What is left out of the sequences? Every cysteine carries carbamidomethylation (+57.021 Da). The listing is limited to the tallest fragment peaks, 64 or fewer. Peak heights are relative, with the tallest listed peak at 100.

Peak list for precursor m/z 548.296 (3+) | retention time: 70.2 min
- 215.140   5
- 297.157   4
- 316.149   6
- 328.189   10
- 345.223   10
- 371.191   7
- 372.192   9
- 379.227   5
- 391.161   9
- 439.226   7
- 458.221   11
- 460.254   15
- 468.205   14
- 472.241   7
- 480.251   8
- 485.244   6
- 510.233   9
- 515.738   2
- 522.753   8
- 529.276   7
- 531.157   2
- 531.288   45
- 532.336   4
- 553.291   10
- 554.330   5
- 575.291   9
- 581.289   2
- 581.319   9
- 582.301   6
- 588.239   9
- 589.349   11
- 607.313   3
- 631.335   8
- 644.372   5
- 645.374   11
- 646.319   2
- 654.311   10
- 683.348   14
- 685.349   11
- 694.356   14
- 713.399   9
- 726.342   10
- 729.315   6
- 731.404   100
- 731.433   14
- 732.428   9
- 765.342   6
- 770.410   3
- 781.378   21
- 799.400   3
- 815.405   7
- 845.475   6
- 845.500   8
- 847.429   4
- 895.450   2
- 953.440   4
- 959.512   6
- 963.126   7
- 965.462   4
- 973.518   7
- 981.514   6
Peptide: QLENLNSLSIADAVR
Match probability: 0.99
Modified residues: none; Intensity explained: 44%; From protein: TonB-dependent receptor (Fjoh_1875, A5FIR8); Protein's organism: Flavobacterium johnsoniae; Measured neutral mass: 1641.866 Da; Order not shown by the fragments: Q1-E3, L5-S7, A13-R15
Peak annotations:
| m/z | ion |
|---|---|
| 345.22 | y3 |
| 371.19 | b3 |
| 460.25 | y4 |
| 468.21 | b4-17 |
| 485.24 | b4 |
| 531.29 | y5 |
| 581.29 | b5-17 |
| 644.37 | y6 |
| 694.36 | b6-18 |
| 713.40 | y7-18 |
| 731.40 | y7 |
| 781.38 | b7-18 |
| 799.40 | b7 |
| 895.45 | b8-17 |
| 981.51 | b9-18 |

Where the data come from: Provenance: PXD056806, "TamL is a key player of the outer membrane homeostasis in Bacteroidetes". Organism of origin: Flavobacterium johnsoniae. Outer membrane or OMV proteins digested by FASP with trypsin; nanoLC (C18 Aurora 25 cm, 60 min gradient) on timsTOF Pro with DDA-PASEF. Recorded for this sample: medium: CYE medium. Proteins were proteolysed with trypsin. Spectra were acquired on timsTOF Pro.